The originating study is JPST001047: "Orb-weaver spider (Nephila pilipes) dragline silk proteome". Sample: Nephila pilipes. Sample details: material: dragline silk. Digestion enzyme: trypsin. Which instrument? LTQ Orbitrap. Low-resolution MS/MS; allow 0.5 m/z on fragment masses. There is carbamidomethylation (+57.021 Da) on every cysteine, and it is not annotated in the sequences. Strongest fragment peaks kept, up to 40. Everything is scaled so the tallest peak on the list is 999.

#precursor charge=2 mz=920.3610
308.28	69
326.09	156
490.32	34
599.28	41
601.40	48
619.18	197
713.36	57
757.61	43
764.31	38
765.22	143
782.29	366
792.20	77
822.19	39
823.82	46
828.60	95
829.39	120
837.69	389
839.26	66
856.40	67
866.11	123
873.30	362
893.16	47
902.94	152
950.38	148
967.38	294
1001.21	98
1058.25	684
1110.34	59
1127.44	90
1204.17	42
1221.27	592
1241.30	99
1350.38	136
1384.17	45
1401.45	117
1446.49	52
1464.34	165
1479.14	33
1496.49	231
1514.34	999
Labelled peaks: 326.09 [y2] | 599.28 [y4] | 713.36 [y5] | 873.30 [y6] | 1001.21 [y7] | 1058.25 [y8] | 1221.27 [y9] | 1350.38 [y10] | 1464.34 [y11] | 490.32 [b4] | 619.18 [b5] | 782.29 [b6] | 839.26 [b7] | 967.38 [b8] | 1127.44 [b9] | 1241.30 [b10] | 1401.45 [b11] | 1514.34 [b12] | 1204.17 [y9-NH3] | 1446.49 [y11-H2O] | 601.40 [b5-H2O] | 764.31 [b6-H2O] | 765.22 [b6-NH3] | 822.19 [b7-NH3] | 950.38 [b8-NH3] | 1110.34 [b9-NH3] | 1496.49 [b12-H2O]
Sequences that fit: {"VEFNEYGQCNCICF": "near certain"}
PTMs: only the fixed ones | Molecular formula: C78H110N20O26S3 | Mass error: +0.7 ppm | Matched intensity: 80% | Backbone bonds with an ion: 10 of 13 | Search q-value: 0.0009 | Species: Nephila pilipes